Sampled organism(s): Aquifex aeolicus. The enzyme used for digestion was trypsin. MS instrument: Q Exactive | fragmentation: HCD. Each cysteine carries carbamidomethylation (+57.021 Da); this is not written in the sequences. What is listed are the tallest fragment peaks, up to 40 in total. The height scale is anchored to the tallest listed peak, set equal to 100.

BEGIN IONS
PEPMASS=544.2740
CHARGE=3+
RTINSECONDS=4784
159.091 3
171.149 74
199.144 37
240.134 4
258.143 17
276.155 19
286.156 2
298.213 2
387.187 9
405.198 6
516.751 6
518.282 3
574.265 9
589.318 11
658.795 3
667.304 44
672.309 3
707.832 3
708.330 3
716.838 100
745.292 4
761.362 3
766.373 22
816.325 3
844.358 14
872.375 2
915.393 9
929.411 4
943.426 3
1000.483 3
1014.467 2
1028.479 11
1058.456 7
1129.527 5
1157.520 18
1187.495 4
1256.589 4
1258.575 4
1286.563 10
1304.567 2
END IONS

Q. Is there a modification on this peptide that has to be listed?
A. No modification to report.

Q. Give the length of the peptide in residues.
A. Residue count: 14.

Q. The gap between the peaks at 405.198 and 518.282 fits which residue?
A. The separation is 113.084, consistent with leucine or isoleucine (L/I) at residue mass 113.084.

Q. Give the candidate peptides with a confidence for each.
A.
1. VVVWDRDGDALEEK (0.99)

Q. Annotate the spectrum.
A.
159.09	imm. W
171.15	a2
199.14	b2
258.14	y2-H2O
276.16	y2
286.16	y5-H2O++
298.21	b3
387.19	y3-H2O
405.20	y3
516.75	y9++
518.28	y4
574.27	y10++
589.32	y5
658.80	y11-NH3++
667.30	y11++
707.83	y12-H2O++
708.33	y12-NH3++
716.84	y12++
761.36	y7
766.37	y13++

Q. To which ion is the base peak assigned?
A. m/z 716.838 is y12++: the last 12 residues (VWDRDGDALEEK), charge 2+.

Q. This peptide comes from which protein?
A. Propionate--CoA ligase (acs, O67872), residues 218 to 231.

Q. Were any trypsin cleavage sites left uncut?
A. 1 (after R6).